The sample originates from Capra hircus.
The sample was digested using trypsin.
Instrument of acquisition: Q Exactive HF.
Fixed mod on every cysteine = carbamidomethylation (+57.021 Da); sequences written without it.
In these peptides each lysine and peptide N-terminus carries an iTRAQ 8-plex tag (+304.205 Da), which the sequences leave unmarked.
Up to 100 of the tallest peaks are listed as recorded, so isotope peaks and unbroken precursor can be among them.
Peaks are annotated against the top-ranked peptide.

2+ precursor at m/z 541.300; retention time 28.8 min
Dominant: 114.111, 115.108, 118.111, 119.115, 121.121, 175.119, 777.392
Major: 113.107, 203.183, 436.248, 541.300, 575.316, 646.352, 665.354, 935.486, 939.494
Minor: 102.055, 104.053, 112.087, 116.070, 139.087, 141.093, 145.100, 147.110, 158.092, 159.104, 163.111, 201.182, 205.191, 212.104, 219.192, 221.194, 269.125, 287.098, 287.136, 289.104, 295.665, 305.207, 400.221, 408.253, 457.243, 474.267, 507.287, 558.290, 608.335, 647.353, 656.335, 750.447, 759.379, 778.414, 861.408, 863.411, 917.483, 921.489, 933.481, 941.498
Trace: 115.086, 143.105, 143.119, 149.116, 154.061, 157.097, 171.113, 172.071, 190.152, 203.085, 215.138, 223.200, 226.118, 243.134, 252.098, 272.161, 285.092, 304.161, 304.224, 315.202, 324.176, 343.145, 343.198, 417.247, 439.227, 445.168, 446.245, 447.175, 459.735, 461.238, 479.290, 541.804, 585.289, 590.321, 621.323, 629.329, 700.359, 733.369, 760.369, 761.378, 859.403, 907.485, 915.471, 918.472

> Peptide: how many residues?
A total of 7 residues.

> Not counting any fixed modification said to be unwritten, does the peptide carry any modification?
No, there is none to report.

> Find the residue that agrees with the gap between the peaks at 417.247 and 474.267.
It works out to 57.020, which fits glycine (G) (residue mass 57.021).

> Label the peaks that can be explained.
- y1, 175.119
- y2, 304.161
- y3, 417.247
- y4, 474.267
- y5, 575.316
- y6, 646.352
- b1, 436.248
- b2, 507.287
- b3, 608.335
- b4, 665.354
- b6, 907.485
- y1-NH3, 158.092
- y2-NH3, 287.136
- y3-NH3, 400.221
- y4-NH3, 457.243
- y5-NH3, 558.290
- y6-NH3, 629.329
- b3-H2O, 590.321
- a1, 408.253
- a2, 479.290
- prec++, 541.300
- internal TGL, 272.161
- internal ATGL, 343.198
- Imm-E, 102.055
- Imm-M, 104.053
- Imm-R-NH3, 112.087
- reporter, 113.107
- reporter, 114.111
- reporter, 115.108
- reporter, 118.111
- reporter, 119.115
- reporter, 121.121
- prec++ 13C, 541.804
- y6 13C, 647.353

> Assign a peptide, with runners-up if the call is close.
MATGLER - very strong, 99%

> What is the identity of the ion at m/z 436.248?
m/z 436.248 is b1: the first residue (M), charge 1+.

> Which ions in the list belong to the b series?
b1, b2, b3, b4 and b6.